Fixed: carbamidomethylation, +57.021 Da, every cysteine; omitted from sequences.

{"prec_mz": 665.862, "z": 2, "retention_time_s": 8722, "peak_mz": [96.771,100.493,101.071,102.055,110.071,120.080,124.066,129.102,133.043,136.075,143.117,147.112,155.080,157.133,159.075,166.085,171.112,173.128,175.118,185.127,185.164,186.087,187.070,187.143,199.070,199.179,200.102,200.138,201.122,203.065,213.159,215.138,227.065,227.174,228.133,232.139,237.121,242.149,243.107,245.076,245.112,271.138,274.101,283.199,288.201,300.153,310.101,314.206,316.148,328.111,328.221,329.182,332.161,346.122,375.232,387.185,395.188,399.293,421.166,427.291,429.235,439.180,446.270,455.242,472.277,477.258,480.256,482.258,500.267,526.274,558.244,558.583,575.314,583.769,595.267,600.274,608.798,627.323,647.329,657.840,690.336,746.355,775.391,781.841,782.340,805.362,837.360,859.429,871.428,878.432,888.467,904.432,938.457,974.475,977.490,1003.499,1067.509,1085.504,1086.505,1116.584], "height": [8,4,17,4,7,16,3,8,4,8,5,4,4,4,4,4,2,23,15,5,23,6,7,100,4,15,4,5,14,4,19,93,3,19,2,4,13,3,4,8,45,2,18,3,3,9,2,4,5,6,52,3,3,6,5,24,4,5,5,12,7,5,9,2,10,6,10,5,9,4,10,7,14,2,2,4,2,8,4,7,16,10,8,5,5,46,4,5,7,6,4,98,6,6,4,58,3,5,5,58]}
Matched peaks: y(1) +R at 175.118 | y(2) +I at 288.201 | y(3) +S at 375.232 | y(4) +A at 446.270 | y(5) +E at 575.314 | y(6) +D at 690.336 | y(7) +D at 805.362 | y(8) +V at 904.432 | y(9) +V at 1003.499 | y(10) +L at 1116.584 | b(2) +TI at 215.138 | b(3) +L at 328.221 | b(4) +V at 427.291 | a(2) at 187.143 | a(4) at 399.293 | int. AS at 159.075 | int. SI-CO at 173.128 | int. LV-CO at 185.164 | int. IL-CO at 199.179 | int. SI at 201.122 | int. LV at 213.159 | int. DE-H2O at 227.065 | int. IL at 227.174 | int. DE at 245.076 | imm(E) at 102.055
Candidate: TILVVDDEASIR
Assignment confidence: 99%
Molecular formula: C57H99N15O21 | Share of listed intensity explained: 60% | Bonds covered: 10 of 11 | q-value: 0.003 | Neutral mass: 1329.709 Da | Peptide ends: one end was not made by the enzyme

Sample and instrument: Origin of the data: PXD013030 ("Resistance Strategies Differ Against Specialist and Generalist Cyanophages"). Experimental condition: organism: Synechococcus; treatment: cyanophage infection. Digestion protease: trypsin. Instrument = Q Exactive; fragmentation = HCD.